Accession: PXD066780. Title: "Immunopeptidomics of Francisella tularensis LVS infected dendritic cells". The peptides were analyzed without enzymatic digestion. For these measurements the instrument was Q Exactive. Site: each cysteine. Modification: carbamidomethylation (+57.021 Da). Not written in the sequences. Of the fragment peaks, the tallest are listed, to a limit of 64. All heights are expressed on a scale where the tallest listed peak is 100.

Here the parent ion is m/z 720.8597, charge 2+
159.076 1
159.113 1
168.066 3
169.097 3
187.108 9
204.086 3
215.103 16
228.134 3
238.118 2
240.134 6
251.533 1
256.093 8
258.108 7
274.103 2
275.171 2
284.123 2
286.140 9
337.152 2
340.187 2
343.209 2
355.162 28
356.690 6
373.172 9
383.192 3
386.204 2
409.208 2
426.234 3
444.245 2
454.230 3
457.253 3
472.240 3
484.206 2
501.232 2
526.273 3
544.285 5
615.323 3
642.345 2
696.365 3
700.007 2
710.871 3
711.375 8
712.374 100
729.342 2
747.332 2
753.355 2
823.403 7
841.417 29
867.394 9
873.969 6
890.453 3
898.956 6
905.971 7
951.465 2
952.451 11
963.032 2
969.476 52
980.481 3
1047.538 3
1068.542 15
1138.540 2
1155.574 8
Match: VDASVQEPASNRAP [99%]
Modified residues: none | Error: +3.0 ppm | Intensity explained: 79% | Cleavages seen: 11 of 13 | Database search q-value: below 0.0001 | Measured neutral mass: 1439.705 Da
Peak annotations:
159.076	internal AS
169.097	y2-H2O
187.108	y2
215.103	b2
228.134	internal VQ
256.093	internal DAS-H2O
258.108	internal QE
274.103	internal DAS
286.140	b3
343.209	y3
355.162	b4-H2O
356.690	y7++
373.172	b4
386.204	internal ASVQ
444.245	a5
454.230	b5-H2O
457.253	y4
472.240	b5
526.273	y5-H2O
544.285	y5
615.323	y6
712.374	y7
729.342	b7
823.403	y8-H2O
841.417	y8
951.465	y9-H2O
952.451	y9-NH3
969.476	y9
1068.542	y10
1138.540	y11-NH3
1155.574	y11